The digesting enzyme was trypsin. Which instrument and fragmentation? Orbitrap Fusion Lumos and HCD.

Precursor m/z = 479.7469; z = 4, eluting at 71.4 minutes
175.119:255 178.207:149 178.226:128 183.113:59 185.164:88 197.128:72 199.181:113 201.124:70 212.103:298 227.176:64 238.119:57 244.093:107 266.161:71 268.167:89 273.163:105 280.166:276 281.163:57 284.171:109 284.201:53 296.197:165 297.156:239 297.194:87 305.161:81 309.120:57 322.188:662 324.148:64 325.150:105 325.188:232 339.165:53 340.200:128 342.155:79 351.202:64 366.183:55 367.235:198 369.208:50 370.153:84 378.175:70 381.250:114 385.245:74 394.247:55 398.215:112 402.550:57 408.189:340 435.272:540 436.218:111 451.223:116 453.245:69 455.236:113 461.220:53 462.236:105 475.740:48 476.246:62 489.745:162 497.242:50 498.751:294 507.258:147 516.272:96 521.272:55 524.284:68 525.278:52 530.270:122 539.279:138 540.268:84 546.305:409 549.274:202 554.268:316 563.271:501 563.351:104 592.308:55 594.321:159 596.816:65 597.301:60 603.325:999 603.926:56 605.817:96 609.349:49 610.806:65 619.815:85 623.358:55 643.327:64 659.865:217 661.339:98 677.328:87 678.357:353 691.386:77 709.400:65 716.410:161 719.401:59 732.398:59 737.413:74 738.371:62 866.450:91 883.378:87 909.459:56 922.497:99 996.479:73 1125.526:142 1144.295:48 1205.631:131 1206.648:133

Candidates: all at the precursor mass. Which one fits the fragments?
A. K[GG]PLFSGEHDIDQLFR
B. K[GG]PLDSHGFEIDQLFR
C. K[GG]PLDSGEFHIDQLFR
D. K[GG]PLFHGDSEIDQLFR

(D)

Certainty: 0.99
Fragment matches: 175.119 = y1, 305.161 = y2-NH3, 322.188 = y2, 340.200 = b2, 342.155 = internal FHG, 369.208 = b5²⁺, 435.272 = y3, 455.236 = b7²⁺, 489.745 = b8-H2O²⁺, 498.751 = b8²⁺, 546.305 = y4-NH3, 554.268 = b9-H2O²⁺, 563.271 = b9²⁺, 610.806 = b10-H2O²⁺, 619.815 = b10²⁺, 661.339 = y5-NH3, 677.328 = b11²⁺, 678.357 = y5, 719.401 = b5-H2O, 737.413 = b5, 909.459 = b7, 996.479 = b8, 1125.526 = b9